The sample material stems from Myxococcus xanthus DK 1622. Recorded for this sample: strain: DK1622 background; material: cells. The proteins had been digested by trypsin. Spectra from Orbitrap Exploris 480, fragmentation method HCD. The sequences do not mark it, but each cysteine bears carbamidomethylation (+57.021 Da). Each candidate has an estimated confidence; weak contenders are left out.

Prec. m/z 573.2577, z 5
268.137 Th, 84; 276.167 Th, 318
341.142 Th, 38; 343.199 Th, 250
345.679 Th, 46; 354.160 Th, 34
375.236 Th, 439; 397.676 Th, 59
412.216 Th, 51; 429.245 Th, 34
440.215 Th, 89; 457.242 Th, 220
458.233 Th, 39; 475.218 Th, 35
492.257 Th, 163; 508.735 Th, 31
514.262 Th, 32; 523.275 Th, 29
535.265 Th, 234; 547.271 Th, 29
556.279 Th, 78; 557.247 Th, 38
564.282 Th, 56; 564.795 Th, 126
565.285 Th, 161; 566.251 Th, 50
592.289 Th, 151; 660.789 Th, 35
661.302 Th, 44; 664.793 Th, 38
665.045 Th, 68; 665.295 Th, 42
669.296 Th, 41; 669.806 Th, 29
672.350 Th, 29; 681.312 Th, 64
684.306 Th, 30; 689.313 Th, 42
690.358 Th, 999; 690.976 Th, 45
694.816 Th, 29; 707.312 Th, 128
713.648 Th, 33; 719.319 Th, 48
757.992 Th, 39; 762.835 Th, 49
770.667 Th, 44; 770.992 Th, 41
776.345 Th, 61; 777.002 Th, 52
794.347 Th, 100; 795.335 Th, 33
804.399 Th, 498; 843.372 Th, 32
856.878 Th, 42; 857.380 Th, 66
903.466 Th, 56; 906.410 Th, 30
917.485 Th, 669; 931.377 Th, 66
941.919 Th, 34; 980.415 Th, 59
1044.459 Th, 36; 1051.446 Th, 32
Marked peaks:
m/z 276.167: y2
m/z 375.236: y3
m/z 535.265: y4
m/z 268.137: y4(2+)
m/z 592.289: y5
m/z 707.312: y6
m/z 354.160: y6(2+)
m/z 794.347: y7
m/z 397.676: y7(2+)
m/z 980.415: y9
m/z 1051.446: y10
m/z 931.377: b8
m/z 1044.459: b9
m/z 566.251: b10(2+)
m/z 856.878: b15(2+)
m/z 906.410: b16(2+)
m/z 941.919: b17(2+)
m/z 719.319: b20(3+)
m/z 689.313: y6-18
m/z 776.345: y7-18
m/z 857.380: y16-18(2+)
m/z 557.247: b10-18(2+)
Peptide call: STEEHFEALSNDKSHVAGESN(+0.98)GCVTR
Estimated confidence: fairly high, 90%
Modified residues: deamidation on N21
Molecular formula: C116H180N36O47S
Calculated monoisotopic mass: 2861.2522 Da
Precursor mass error: -0.0 ppm
Explained intensity: 32%
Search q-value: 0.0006
Residues the ladder does not order: S1-A8, N11-H15, G18-E19, T25-R26